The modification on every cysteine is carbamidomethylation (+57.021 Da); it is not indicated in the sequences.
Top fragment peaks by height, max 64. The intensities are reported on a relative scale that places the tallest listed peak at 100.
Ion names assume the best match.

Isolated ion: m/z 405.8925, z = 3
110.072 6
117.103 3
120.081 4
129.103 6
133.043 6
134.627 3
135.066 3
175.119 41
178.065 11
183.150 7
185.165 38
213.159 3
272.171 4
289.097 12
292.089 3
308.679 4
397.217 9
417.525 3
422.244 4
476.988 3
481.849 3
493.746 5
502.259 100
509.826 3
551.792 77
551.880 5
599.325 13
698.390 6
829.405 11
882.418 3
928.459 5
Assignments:
- 133.043: immonium C(cam)
- 175.119: y1
- 185.165: a2
- 213.159: b2
- 289.097: internal CQ
- 308.679: y5²⁺
- 422.244: y7²⁺
- 493.746: y8-NH3²⁺
- 502.259: y8²⁺
- 551.792: y9²⁺
- 599.325: y5-NH3
- 698.390: y6-NH3
Best match: IVCQVGRLDR (confidence 0.99)
Mass error: +0.2 ppm; Share of listed intensity explained: 77%; Bond coverage: 5 of 9; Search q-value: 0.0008; Protein match: Integrin alpha-V (ITGAV, P06756); Taxon: Homo sapiens

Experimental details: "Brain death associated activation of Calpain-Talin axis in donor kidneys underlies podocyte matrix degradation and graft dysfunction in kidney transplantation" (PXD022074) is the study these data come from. Origin (species): Homo sapiens. Conditions of this sample: run type: fraction series; material: kidney cortex biopsy, pooled; fraction: gel slice 19. Proteolytic enzyme: trypsin. Instrument: Q Exactive HF.